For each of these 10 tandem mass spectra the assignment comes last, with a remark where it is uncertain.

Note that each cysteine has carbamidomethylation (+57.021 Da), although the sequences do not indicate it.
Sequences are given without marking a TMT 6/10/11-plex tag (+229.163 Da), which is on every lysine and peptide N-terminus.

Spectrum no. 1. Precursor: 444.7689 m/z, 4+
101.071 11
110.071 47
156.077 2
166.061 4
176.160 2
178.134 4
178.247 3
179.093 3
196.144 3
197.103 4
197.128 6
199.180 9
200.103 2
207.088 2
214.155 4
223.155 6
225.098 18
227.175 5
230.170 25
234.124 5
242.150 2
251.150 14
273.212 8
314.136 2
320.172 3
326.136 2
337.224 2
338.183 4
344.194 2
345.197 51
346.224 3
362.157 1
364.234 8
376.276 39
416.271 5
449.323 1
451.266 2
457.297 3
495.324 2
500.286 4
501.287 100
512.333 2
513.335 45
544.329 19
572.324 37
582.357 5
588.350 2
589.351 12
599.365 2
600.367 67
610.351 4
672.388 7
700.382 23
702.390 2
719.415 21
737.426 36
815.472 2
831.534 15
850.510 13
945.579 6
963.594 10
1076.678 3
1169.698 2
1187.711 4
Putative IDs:
* DVGAQILLHSHK, probability 0.99
Molecular formula: C74[13C]8H136N20[15N]2O21
Explained intensity: 87%
Taxon: Homo sapiens
Residues whose order the peaks leave open: V2-G3
Ion assignments:
m/z 376.276: y1
m/z 513.335: y2
m/z 600.367: y3
m/z 737.426: y4
m/z 850.510: y5
m/z 963.594: y6
m/z 1076.678: y7
m/z 345.197: b1
m/z 501.287: b3
m/z 572.324: b4
m/z 700.382: b5
m/z 495.324: y2-H2O
m/z 582.357: y3-H2O
m/z 719.415: y4-H2O
m/z 945.579: y6-H2O
m/z 1187.711: y8-NH3
m/z 416.271: a2
m/z 544.329: a4
m/z 672.388: a5
m/z 197.103: internal-HS-CO
m/z 199.180: internal-IL-CO
m/z 200.103: internal-AQ
m/z 207.088: internal-HS-H2O
m/z 214.155: internal-QI-CO
m/z 223.155: internal-LH-CO
m/z 225.098: internal-HS
m/z 227.175: internal-IL
m/z 242.150: internal-QI
m/z 251.150: internal-LH
m/z 320.172: internal-LHS-H2O
m/z 338.183: internal-LHS
m/z 362.157: internal-HSH
m/z 364.234: internal-LLH
m/z 451.266: internal-LLHS
m/z 101.071: imm. Q
m/z 110.071: imm. H
m/z 230.170: cleaved tag

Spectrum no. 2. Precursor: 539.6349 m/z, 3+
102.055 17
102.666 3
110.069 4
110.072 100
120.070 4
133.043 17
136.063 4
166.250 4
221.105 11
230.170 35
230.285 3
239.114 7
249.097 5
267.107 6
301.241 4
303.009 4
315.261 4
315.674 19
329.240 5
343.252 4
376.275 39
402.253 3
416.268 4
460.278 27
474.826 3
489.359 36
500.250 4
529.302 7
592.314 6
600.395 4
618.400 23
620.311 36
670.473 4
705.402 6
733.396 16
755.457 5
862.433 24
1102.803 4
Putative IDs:
* VMCIEHEIK, probability 0.99
Molecular formula: C65[13C]8H123N15[15N]2O19S2
Explained intensity: 81%
Taxon: Homo sapiens
Residues whose order the peaks leave open: none
Ion assignments:
m/z 376.275: y1
m/z 489.359: y2
m/z 618.400: y3
m/z 755.457: y4
m/z 329.240: b1
m/z 460.278: b2
m/z 620.311: b3
m/z 733.396: b4
m/z 862.433: b5
m/z 500.250: b6^2+
m/z 600.395: y3-H2O
m/z 301.241: a1
m/z 592.314: a3
m/z 239.114: internal-EH-CO
m/z 249.097: internal-EH-H2O
m/z 267.107: internal-EH
m/z 102.055: imm. E
m/z 110.072: imm. H
m/z 133.043: imm. C(cam)
m/z 230.170: cleaved tag

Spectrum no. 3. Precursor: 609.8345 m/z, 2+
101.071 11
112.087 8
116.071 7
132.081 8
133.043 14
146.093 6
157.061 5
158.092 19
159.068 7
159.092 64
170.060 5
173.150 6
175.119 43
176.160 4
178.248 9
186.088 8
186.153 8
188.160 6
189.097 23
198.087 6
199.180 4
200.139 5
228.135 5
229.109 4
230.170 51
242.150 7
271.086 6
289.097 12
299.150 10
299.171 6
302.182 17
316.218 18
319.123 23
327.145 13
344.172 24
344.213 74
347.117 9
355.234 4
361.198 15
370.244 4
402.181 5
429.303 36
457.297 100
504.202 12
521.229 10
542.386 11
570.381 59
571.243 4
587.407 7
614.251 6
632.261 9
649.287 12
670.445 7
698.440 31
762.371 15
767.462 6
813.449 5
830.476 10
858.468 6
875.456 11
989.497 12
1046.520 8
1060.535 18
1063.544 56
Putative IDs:
* NLIQCWR, probability 0.99
Molecular formula: C51[13C]4H88N15[15N]O13S
Explained intensity: 70%
Taxon: Homo sapiens
Residues whose order the peaks leave open: none
Ion assignments:
m/z 175.119: y1
m/z 361.198: y2
m/z 521.229: y3
m/z 649.287: y4
m/z 762.371: y5
m/z 875.456: y6
m/z 344.213: b1
m/z 457.297: b2
m/z 570.381: b3
m/z 698.440: b4
m/z 858.468: b5
m/z 158.092: y1-NH3
m/z 344.172: y2-NH3
m/z 504.202: y3-NH3
m/z 632.261: y4-NH3
m/z 316.218: a1
m/z 429.303: a2
m/z 542.386: a3
m/z 670.445: a4
m/z 830.476: a5
m/z 242.150: internal-IQ
m/z 289.097: internal-QC
m/z 319.123: internal-CW-CO
m/z 347.117: internal-CW
m/z 355.234: internal-LIQ
m/z 402.181: internal-IQC
m/z 101.071: imm. Q
m/z 112.087: imm. R-NH3
m/z 133.043: imm. C(cam)
m/z 159.092: imm. W
m/z 230.170: cleaved tag

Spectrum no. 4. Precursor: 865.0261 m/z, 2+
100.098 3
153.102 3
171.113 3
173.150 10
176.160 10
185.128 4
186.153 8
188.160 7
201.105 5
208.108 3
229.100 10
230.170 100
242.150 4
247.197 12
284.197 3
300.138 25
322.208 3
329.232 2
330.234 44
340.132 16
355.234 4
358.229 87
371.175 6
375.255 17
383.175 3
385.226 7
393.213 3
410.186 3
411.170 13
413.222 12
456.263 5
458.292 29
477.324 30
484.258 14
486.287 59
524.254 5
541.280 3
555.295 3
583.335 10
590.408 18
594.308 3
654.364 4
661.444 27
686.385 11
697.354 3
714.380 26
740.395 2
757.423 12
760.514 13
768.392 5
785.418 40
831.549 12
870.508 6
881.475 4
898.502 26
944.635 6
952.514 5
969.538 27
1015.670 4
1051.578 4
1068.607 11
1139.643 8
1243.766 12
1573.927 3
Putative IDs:
* QQPMALAVALTK, probability 0.99
Molecular formula: C72[13C]8H139N17[15N]2O20S
Explained intensity: 82%
Taxon: Homo sapiens
Residues whose order the peaks leave open: T11-K12
Ion assignments:
m/z 477.324: y2
m/z 590.408: y3
m/z 661.444: y4
m/z 760.514: y5
m/z 831.549: y6
m/z 944.635: y7
m/z 1015.670: y8
m/z 1243.766: y10
m/z 358.229: b1
m/z 486.287: b2
m/z 583.335: b3
m/z 714.380: b4
m/z 785.418: b5
m/z 898.502: b6
m/z 969.538: b7
m/z 1068.607: b8
m/z 1139.643: b9
m/z 697.354: b4-NH3
m/z 768.392: b5-NH3
m/z 881.475: b6-NH3
m/z 952.514: b7-NH3
m/z 1051.578: b8-NH3
m/z 330.234: a1
m/z 458.292: a2
m/z 686.385: a4
m/z 757.423: a5
m/z 870.508: a6
m/z 171.113: internal-AV
m/z 185.128: internal-AL
m/z 201.105: internal-PM-CO
m/z 229.100: internal-PM
m/z 242.150: internal-AVA
m/z 284.197: internal-LAV
m/z 300.138: internal-PMA
m/z 355.234: internal-ALAV
m/z 413.222: internal-PMAL
m/z 484.258: internal-PMALA
m/z 230.170: cleaved tag

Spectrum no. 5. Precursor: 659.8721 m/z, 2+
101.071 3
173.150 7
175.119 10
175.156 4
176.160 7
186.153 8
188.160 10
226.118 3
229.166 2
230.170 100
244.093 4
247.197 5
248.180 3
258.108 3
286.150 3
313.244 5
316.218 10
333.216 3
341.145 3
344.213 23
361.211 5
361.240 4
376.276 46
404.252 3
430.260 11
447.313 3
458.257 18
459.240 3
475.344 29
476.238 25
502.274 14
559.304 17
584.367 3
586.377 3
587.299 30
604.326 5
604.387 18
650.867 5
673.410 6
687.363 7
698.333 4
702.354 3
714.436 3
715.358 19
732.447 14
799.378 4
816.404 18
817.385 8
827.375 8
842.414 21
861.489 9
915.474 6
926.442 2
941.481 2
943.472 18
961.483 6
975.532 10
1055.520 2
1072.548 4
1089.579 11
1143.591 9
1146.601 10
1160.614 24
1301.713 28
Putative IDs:
* NNEQEVK, probability 0.99
Molecular formula: C50[13C]8H97N13[15N]2O19
Explained intensity: 59%
Taxon: Homo sapiens
Residues whose order the peaks leave open: none
Ion assignments:
m/z 376.276: y1
m/z 475.344: y2
m/z 604.387: y3
m/z 732.447: y4
m/z 861.489: y5
m/z 975.532: y6
m/z 344.213: b1
m/z 458.257: b2
m/z 587.299: b3
m/z 715.358: b4
m/z 943.472: b6
m/z 586.377: y3-H2O
m/z 714.436: y4-H2O
m/z 698.333: b4-NH3
m/z 827.375: b5-NH3
m/z 926.442: b6-NH3
m/z 316.218: a1
m/z 430.260: a2
m/z 559.304: a3
m/z 687.363: a4
m/z 915.474: a6
m/z 650.867: precursor-H2O^2+
m/z 244.093: internal-NE
m/z 258.108: internal-EQ
m/z 101.071: imm. Q
m/z 230.170: cleaved tag

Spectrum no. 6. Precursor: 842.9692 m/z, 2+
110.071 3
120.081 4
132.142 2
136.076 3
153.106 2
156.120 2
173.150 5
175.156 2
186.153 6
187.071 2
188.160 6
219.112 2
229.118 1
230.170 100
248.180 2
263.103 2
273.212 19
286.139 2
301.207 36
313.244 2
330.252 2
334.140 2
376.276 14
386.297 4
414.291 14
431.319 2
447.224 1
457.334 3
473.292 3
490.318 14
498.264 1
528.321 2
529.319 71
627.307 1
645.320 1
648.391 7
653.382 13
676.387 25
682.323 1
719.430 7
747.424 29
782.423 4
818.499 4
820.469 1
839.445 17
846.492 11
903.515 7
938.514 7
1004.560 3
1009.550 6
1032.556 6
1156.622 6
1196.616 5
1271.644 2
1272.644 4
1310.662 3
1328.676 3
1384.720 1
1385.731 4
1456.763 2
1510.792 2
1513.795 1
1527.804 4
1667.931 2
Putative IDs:
* ALDFAVGEYNK, probability 0.99
Molecular formula: C72[13C]8H123N15[15N]2O22
Explained intensity: 86%
Taxon: Homo sapiens
Residues whose order the peaks leave open: none
Ion assignments:
m/z 376.276: y1
m/z 490.318: y2
m/z 653.382: y3
m/z 782.423: y4
m/z 839.445: y5
m/z 938.514: y6
m/z 1009.550: y7
m/z 1156.622: y8
m/z 1271.644: y9
m/z 1384.720: y10
m/z 301.207: b1
m/z 414.291: b2
m/z 529.319: b3
m/z 676.387: b4
m/z 747.424: b5
m/z 846.492: b6
m/z 903.515: b7
m/z 1032.556: b8
m/z 473.292: y2-NH3
m/z 273.212: a1
m/z 386.297: a2
m/z 648.391: a4
m/z 719.430: a5
m/z 818.499: a6
m/z 1004.560: a8
m/z 187.071: internal-GE
m/z 219.112: internal-FA
m/z 229.118: internal-LD
m/z 263.103: internal-DF
m/z 286.139: internal-VGE
m/z 334.140: internal-DFA
m/z 447.224: internal-LDFA
m/z 120.081: imm. F
m/z 136.076: imm. Y
m/z 230.170: cleaved tag

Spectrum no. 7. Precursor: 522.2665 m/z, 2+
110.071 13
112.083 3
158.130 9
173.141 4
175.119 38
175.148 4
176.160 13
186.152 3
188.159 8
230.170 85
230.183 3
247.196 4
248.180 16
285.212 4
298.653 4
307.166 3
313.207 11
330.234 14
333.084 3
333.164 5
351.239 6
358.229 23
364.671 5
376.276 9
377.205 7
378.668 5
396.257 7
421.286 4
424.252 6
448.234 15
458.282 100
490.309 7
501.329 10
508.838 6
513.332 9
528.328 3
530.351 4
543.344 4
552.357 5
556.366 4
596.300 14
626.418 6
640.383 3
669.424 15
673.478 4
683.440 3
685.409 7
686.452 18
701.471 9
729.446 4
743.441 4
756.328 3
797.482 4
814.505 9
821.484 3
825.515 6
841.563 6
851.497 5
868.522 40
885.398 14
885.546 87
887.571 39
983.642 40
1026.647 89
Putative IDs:
* GHGDCLR, probability 0.75
Ion assignments:
m/z 175.119: y1
m/z 448.234: y3
m/z 424.252: b2
m/z 596.300: b4
m/z 298.653: b4^2+
m/z 756.328: b5
m/z 378.668: b5^2+
m/z 396.257: a2
m/z 110.071: imm. H
m/z 230.170: cleaved tag

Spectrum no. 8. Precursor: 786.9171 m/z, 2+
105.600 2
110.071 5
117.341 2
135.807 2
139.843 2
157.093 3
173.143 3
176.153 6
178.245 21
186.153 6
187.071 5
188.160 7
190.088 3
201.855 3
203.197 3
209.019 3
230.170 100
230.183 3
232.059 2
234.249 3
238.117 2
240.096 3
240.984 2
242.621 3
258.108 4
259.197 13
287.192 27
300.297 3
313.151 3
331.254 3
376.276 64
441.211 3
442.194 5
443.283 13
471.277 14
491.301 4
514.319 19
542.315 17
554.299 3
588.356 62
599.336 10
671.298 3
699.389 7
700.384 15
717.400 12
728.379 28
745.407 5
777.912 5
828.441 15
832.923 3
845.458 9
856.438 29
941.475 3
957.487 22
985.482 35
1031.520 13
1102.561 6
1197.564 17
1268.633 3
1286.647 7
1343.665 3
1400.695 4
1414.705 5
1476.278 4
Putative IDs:
* GPSAGEQEPDK, probability 0.99
Molecular formula: C61[13C]8H111N15[15N]2O24
Explained intensity: 82%
Taxon: Homo sapiens
Residues whose order the peaks leave open: P2-S3
Ion assignments:
m/z 376.276: y1
m/z 491.301: y2
m/z 588.356: y3
m/z 717.400: y4
m/z 845.458: y5
m/z 1031.520: y7
m/z 1102.561: y8
m/z 1286.647: y10
m/z 287.192: b1
m/z 471.277: b3
m/z 542.315: b4
m/z 599.336: b5
m/z 728.379: b6
m/z 856.438: b7
m/z 985.482: b8
m/z 1197.564: b10
m/z 699.389: y4-H2O
m/z 1268.633: y10-H2O
m/z 259.197: a1
m/z 443.283: a3
m/z 514.319: a4
m/z 700.384: a6
m/z 828.441: a7
m/z 957.487: a8
m/z 777.912: precursor-H2O^2+
m/z 187.071: internal-GE
m/z 240.096: internal-EQ-H2O
m/z 258.108: internal-EQ
m/z 313.151: internal-PSAG
m/z 442.194: internal-PSAGE
m/z 230.170: cleaved tag

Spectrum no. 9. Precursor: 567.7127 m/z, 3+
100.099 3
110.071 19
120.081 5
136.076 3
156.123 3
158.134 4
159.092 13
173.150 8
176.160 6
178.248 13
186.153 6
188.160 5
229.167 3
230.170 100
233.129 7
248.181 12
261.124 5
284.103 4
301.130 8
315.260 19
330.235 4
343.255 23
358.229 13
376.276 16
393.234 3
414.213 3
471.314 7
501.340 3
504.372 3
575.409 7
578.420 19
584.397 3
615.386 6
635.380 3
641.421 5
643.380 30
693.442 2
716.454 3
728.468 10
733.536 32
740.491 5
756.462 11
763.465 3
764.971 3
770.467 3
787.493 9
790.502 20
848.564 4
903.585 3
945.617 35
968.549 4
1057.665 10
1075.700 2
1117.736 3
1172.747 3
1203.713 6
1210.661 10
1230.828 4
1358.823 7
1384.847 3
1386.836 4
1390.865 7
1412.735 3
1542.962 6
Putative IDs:
* QILGVIDKK, probability 0.99
Molecular formula: C70[13C]12H144N15[15N]3O19
Explained intensity: 32%
Taxon: Homo sapiens
Residues whose order the peaks leave open: none
Ion assignments:
m/z 376.276: y1
m/z 733.536: y2
m/z 848.564: y3
m/z 1117.736: y6
m/z 1230.828: y7
m/z 358.229: b1
m/z 471.314: b2
m/z 584.397: b3
m/z 641.421: b4
m/z 740.491: b5
m/z 330.235: a1
m/z 230.170: cleaved tag

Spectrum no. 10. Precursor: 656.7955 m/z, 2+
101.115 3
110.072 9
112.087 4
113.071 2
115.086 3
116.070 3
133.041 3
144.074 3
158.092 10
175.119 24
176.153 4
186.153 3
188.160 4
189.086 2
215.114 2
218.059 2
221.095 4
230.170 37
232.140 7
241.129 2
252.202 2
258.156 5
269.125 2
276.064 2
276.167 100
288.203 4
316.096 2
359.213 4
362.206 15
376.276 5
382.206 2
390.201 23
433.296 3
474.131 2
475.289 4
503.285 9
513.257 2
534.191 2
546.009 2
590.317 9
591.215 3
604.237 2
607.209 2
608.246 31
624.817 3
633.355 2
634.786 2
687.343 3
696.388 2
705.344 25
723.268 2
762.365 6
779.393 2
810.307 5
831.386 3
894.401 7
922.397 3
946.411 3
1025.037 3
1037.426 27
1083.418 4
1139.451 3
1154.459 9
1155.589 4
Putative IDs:
* CLSDGCDTR, probability 0.99
Molecular formula: C47[13C]4H86N15[15N]O20S2
Explained intensity: 73%
Taxon: Homo sapiens
Residues whose order the peaks leave open: none
Ion assignments:
m/z 175.119: y1
m/z 276.167: y2
m/z 608.246: y5
m/z 723.268: y6
m/z 810.307: y7
m/z 390.201: b1
m/z 503.285: b2
m/z 590.317: b3
m/z 705.344: b4
m/z 762.365: b5
m/z 922.397: b6
m/z 1037.426: b7
m/z 158.092: y1-NH3
m/z 258.156: y2-H2O
m/z 591.215: y5-NH3
m/z 362.206: a1
m/z 475.289: a2
m/z 894.401: a6
m/z 218.059: internal-GC
m/z 276.064: internal-CD
m/z 112.087: imm. R-NH3
m/z 230.170: cleaved tag

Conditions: Species: Homo sapiens. The protease here was trypsin. MS used: Q Exactive.